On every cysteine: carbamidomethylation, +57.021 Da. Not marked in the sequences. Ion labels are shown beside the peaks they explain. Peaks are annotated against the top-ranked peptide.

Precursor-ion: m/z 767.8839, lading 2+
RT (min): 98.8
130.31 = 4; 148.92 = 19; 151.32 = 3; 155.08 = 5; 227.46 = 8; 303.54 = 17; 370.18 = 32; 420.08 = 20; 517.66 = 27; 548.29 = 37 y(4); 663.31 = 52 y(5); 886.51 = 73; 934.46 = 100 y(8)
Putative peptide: CLLDVTAVDFPER
P(correct): 0.90
Next best: -
Mods: only the fixed ones | Formula: C67H107N17O22S | Theoretical neutral mass: 1533.7497 Da | Mass error: +2.3 ppm | Backbone bonds with an ion: 3 of 12 | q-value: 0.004 | Protein: NADH:ubiquinone oxidoreductase 30kDa subunit domain-containing protein (CHLRE_07g327400v5, A8IHL3) | Position in protein: 148-160 | Protein's organism: Chlamydomonas reinhardtii | Neutral mass: 1533.753 Da

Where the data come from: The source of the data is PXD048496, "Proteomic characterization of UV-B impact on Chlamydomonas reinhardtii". The sample material stems from Chlamydomonas reinhardtii. Digestion: trypsin. Instrument of acquisition: Q Exactive HF.